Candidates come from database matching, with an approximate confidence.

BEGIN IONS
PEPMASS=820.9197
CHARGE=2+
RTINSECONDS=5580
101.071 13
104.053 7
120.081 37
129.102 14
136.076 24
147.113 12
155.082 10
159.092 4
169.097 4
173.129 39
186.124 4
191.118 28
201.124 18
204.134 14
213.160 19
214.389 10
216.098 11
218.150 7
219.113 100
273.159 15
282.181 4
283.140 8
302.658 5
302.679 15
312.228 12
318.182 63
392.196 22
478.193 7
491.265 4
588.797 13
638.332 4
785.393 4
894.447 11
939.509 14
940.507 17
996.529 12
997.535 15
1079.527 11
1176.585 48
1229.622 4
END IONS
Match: AFVFPGQGAQFVGMGK - 99%
Elemental formula: C77H113N19O19S
Calculated monoisotopic mass: 1639.8181 Da
Mass error: +4.1 ppm
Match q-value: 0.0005
Precursor neutral mass: 1639.825 Da
Peak assignments:
- 101.071: imm. Q
- 104.053: imm. M
- 120.081: imm. F
- 129.102: y1-18
- 147.113: y1
- 155.082: int PG
- 186.124: y2-18
- 191.118: a2
- 204.134: y2
- 219.113: b2
- 283.140: int PGQ
- 318.182: b3
- 392.196: y4
- 491.265: y5
- 588.797: y12^2+
- 638.332: y6
- 785.393: y15^2+
- 894.447: y9
- 1079.527: y11
- 1176.585: y12

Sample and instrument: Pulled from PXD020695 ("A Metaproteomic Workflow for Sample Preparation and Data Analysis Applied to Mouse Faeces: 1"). Methodological study of metaproteomics on mouse faeces, assessing sample preparation (with or without low speed centrifugation to remove debris) and data analysis strategies such as metagenome-derived versus single-organism databases and one- versus two-step searches. Metaproteome results are compared with metagenome taxonomy and function. Conditions of this sample: organism: mouse gut metagenome; material: faeces. Cleaved with trypsin. Instrument: Q Exactive HF (fragmentation by HCD).